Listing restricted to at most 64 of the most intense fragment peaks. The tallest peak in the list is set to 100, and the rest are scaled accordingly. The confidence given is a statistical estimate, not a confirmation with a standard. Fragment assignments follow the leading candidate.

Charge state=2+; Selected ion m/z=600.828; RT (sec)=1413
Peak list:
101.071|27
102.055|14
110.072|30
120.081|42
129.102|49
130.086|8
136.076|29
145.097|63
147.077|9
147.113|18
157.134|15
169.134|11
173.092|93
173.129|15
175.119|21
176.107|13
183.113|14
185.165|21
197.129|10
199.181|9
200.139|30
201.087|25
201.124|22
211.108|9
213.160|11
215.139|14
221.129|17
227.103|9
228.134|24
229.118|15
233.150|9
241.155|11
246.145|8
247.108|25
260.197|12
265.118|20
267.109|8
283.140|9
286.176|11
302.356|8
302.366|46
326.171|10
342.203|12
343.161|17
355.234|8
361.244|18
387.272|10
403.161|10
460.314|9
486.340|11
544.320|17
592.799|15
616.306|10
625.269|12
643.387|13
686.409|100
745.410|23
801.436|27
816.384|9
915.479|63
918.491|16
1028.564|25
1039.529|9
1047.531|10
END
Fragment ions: 147.113 = y1, 260.197 = y2, 361.244 = y3, 460.314 = y4, 686.409 = y6, 801.436 = y7, 915.479 = y8, 1028.564 = y9, 173.092 = b2, 286.176 = b3, 129.102 = y1-H2O, 130.086 = y1-NH3, 145.097 = a2, 326.171 = int. PEV, 343.161 = int. IND, 102.055 = imm E
Leading candidate: TAINDPEVTLK
Reliability: 99%
PTMs: none
Chemical formula: C52H89N13O19
Calculated mass: 1199.6398 Da
Explained intensity: 41%
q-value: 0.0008
Order taken from the database: T1-A2, P6-E7

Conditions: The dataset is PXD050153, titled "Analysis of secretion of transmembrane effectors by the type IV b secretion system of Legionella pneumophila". Biological source: Legionella pneumophila. Protein cleavage by trypsin. For these measurements the instrument was Q Exactive and fragmentation was done by HCD.